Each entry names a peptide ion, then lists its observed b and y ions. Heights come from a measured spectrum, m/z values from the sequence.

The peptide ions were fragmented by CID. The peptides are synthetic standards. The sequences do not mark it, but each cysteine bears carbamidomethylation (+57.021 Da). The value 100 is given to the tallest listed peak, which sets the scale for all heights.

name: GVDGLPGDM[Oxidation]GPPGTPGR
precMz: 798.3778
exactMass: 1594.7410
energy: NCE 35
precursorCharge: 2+
moz: [329.193,430.241,442.230,443.216,577.767,584.315,662.819,681.368,711.331,720.333,738.389,858.366,885.425,915.388,1000.452,1057.473,1154.526,1166.515,1267.610]
intensity: [15.0,2.0,14.0,3.0,100.0,2.0,4.0,6.0,4.0,6.0,6.0,3.0,6.0,3.0,1.0,3.0,72.0,1.0,12.0]
annotation: ["y3","y4","b5","y9(2+)","y12(2+)","y6","y14(2+)","y7","b8","y15(2+)","y8","b9","y9","b10","y10","y11","y12","b13","y13"]

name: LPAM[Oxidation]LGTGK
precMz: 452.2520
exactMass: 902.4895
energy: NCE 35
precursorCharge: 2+
moz: [211.144,347.184,362.203,395.710,429.217,475.287,542.301,622.323,693.360,790.413]
intensity: [4.0,2.0,3.0,100.0,2.0,3.0,1.0,3.0,15.0,8.0]
annotation: ["b2","y7(2+)","y4","y8(2+)","b4","y5","b5","y6","y7","y8"]

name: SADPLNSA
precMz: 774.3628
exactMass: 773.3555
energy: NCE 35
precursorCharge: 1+
moz: [291.130,371.156,484.240,501.267,598.283,616.294,685.315]
intensity: [3.0,2.0,37.0,100.0,60.0,32.0,86.0]
annotation: ["y3","b4","b5","y5","b6","y6","b7"]

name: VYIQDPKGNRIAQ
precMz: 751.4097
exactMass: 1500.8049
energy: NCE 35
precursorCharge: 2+
moz: [263.139,331.198,376.223,393.733,442.259,487.299,504.282,563.802,586.315,601.342,619.309,620.344,642.857,658.363,678.375,701.875,786.458,844.456,883.511,998.538,1126.596,1171.622,1239.680,1355.743]
intensity: [11.0,2.0,6.0,2.0,11.0,2.0,2.0,3.0,4.0,4.0,26.0,24.0,3.0,16.0,10.0,9.0,3.0,1.0,100.0,17.0,8.0,1.0,4.0,1.0]
annotation: ["b2","y3","b3","y7(2+)","y8(2+)","y4","b4","y10(2+)","b10(2+)","y5","b5","y11(2+)","b11(2+)","y6","b12(2+)","y12(2+)","y7","b7","y8","y9","y10","b10","y11","b12"]

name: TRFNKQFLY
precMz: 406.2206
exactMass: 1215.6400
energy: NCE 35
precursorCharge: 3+
moz: [182.081,258.156,295.165,388.214,461.748,480.253,518.290,519.267,570.292]
intensity: [33.0,3.0,2.0,7.0,9.0,2.0,100.0,76.0,2.0]
annotation: ["y1","b2","y2","b6(2+)","b7(2+)","y7(2+)","b8(2+)","b4","y4"]

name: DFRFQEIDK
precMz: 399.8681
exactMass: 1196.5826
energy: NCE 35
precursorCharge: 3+
moz: [147.113,210.106,252.637,262.140,263.103,283.640,316.666,347.669,375.224,390.200,412.190,419.204,468.251,468.732,504.266,526.246,541.785,566.272,632.325,694.331,779.393,823.373]
intensity: [10.0,6.0,4.0,9.0,15.0,6.0,6.0,23.0,32.0,48.0,10.0,10.0,100.0,64.0,48.0,6.0,11.0,6.0,3.0,3.0,3.0,2.0]
annotation: ["y1","b3(2+)","y4(2+)","y2","b2","b4(2+)","y5(2+)","b5(2+)","y3","y6(2+)","b6(2+)","b3","y7(2+)","b7(2+)","y4","b8(2+)","y8(2+)","b4","y5","b5","y6","b6"]

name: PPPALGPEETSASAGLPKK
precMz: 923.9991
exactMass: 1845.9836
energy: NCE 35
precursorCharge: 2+
moz: [363.203,372.261,476.287,485.345,533.308,542.366,609.322,613.403,630.361,657.849,686.359,700.435,742.901,759.404,771.472,778.420,826.946,850.946,858.504,875.473,888.446,959.552,989.494,1076.526,1088.595,1147.563,1234.595,1305.632,1314.690,1362.654,1371.711,1475.738,1484.796,1555.833,1652.885,1700.885]
intensity: [5.0,16.0,8.0,2.0,4.0,3.0,2.0,3.0,1.0,2.0,5.0,4.0,5.0,8.0,2.0,4.0,55.0,2.0,4.0,100.0,7.0,7.0,6.0,2.0,5.0,2.0,2.0,3.0,19.0,4.0,29.0,32.0,6.0,1.0,15.0,2.0]
annotation: ["b4","y3","b5","y4","b6","y5","y12(2+)","y6","b7","y13(2+)","y14(2+)","y7","y15(2+)","b8","y8","y16(2+)","y17(2+)","b18(2+)","y9","y18(2+)","b9","y10","b10","b11","y11","b12","b13","b14","y13","b15","y14","b16","y15","y16","y17","b18"]